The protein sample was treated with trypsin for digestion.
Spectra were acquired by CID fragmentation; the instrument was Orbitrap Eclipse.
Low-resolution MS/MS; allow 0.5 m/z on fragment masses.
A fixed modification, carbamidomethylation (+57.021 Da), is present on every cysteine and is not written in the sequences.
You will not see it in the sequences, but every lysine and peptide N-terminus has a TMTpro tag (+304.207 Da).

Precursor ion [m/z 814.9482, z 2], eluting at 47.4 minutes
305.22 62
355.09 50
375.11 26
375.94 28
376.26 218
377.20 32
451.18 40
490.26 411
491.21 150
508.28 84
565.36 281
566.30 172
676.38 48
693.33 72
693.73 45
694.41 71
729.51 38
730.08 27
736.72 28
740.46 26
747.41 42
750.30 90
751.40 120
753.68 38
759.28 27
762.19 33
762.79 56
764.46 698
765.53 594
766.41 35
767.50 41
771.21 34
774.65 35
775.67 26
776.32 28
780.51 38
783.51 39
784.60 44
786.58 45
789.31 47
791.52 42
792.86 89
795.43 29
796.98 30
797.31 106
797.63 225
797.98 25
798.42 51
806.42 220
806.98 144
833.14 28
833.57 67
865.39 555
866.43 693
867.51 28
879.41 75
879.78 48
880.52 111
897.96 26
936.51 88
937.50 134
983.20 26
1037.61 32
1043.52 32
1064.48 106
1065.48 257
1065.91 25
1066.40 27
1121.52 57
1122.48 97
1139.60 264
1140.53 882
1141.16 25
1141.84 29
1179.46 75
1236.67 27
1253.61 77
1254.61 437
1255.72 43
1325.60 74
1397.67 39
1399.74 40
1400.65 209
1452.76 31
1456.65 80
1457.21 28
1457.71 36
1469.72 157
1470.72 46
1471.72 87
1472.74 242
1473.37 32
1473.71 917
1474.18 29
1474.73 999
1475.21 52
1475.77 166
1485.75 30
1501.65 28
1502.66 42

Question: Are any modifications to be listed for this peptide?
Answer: No.

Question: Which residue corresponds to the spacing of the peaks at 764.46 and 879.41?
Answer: A difference of 114.95 is observed; it matches aspartate (D), residue mass 115.03.

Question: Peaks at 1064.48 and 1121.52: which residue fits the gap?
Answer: Subtraction gives 57.04, which matches the residue mass of glycine (G) (57.02).

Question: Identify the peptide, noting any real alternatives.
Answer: ANPYDAQGGK
Est. probability: 99%

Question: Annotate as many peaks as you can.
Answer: y_2 +GK (508.28), y_3 +G (565.36), y_4 +Q (693.33), y_5 +A (764.46), y_6 +D (879.41), y_8 +PY (1139.60), y_9 +N (1253.61), b_1 +A (376.26), b_2 +N (490.26), b_4 +PY (750.30), b_5 +D (865.39), b_6 +A (936.51), b_7 +Q (1064.48), b_8 +G (1121.52), y_4-NH3 (676.38), y_5-NH3 (747.41), y_8-NH3 (1122.48), y_9-NH3 (1236.67), b_1+i (377.20), b_2+i (491.21)

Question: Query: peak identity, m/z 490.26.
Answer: m/z 490.26 corresponds to b_2, i.e. the first 2 residues (AN), charge 1+.